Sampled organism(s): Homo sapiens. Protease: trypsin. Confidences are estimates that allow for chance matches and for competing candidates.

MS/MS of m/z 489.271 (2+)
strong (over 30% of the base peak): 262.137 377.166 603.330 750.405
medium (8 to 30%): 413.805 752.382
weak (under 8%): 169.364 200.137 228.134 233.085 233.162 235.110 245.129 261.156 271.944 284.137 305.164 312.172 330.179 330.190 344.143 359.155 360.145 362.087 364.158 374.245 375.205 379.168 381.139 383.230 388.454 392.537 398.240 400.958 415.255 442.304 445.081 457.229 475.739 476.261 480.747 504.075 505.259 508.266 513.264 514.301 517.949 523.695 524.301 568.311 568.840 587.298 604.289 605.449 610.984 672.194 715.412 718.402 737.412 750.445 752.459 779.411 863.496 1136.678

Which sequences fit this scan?
(+57.02)-GLFIIDDK
Estimated confidence: high, 90%
Lower-ranked matches: none in contention

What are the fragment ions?
a2 200.137, b2 228.134, y2 262.137, int. IDD 344.143, y3-H2O 359.155, y3-NH3 360.145, int. LFI 374.245, b3 375.205, y3 377.166, int. IIDD 457.229, prec-NH3(2+) 480.747, y5 603.330, y6 750.405, y7 863.496